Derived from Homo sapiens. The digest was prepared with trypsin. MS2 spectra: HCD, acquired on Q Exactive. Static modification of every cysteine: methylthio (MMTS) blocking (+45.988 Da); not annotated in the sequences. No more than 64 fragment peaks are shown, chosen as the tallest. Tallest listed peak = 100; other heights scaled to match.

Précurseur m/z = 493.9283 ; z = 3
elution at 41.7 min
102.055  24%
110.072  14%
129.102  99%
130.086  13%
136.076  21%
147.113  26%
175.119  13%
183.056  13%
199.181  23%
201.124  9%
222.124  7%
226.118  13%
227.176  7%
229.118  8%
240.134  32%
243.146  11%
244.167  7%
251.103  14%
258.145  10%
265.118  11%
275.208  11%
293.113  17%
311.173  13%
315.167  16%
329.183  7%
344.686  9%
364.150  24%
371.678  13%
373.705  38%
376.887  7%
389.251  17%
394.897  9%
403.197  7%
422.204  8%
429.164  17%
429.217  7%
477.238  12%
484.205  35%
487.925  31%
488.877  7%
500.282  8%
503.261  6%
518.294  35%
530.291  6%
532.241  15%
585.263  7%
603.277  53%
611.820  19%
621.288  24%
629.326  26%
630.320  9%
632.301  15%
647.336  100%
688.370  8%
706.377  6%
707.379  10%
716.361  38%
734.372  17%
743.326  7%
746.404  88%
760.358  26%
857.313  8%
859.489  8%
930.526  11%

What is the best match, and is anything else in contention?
{"EKYEAIVEENKK": 0.99}

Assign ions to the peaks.
a_1 (102.06), y_1-H2O (129.10), y_1-NH3 (130.09), Imm-Y (136.08), y_1 (147.11), VE-CO internal (201.12), VE internal (229.12), b_2-H2O (240.13), NK internal (243.15), b_2 (258.15), YE-CO internal (265.12), y_2 (275.21), YE internal (293.11), y_5-H2O^2 (315.17), YEA internal (364.15), y_6^2 (373.71), y_3 (389.25), b_3-H2O (403.20), YEAI internal (477.24), prec-H2O^3 (487.93), y_4-H2O (500.28), y_4 (518.29), y_9^2 (530.29), b_4-H2O (532.24), y_10^2 (611.82), b_5 (621.29), y_5-H2O (629.33), y_5 (647.34), a_6 (706.38), b_6-H2O (716.36), b_6 (734.37), y_6 (746.40), y_7 (859.49), y_8 (930.53)

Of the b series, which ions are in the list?
b2, b5 and b6.

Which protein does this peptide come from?
c-Myc-binding protein (MYCBP, Q99417), residues 74 to 85.